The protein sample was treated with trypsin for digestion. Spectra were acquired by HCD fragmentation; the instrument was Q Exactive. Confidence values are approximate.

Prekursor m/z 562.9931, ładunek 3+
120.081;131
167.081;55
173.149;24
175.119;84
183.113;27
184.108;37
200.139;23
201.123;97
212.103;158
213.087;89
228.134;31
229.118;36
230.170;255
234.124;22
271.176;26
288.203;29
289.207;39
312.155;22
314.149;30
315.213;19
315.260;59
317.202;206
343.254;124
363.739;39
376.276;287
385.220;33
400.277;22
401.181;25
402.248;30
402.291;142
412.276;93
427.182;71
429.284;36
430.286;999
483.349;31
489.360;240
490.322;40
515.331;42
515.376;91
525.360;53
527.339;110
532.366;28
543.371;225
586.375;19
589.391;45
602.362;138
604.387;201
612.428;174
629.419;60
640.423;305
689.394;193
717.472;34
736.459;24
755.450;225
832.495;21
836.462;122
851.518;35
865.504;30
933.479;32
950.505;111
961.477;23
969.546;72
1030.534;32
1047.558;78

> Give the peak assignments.
175.12 (y1), 288.20 (y2), 402.25 (y3), 515.33 (y4), 602.36 (y5), 689.39 (y6), 836.46 (y7), 950.51 (y8), 1047.56 (y9), 317.20 (b1), 430.29 (b2), 527.34 (b3), 640.42 (b4), 851.52 (b6), 271.18 (y2-NH3), 385.22 (y3-NH3), 933.48 (y8-NH3), 1030.53 (y9-NH3), 412.28 (b2-H2O), 289.21 (a1), 402.29 (a2), 612.43 (a4), 183.11 (int SL-H2O), 184.11 (int PN-CO), 200.14 (int LN-CO), 201.12 (int SL), 212.10 (int PN), 228.13 (int LN), 120.08 (Imm-F), 230.17 (tag ion)

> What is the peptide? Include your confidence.
(tmt)-SLPLPNFSSLNLR [0.99]

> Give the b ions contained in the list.
b1, b2, b3, b4 and b6.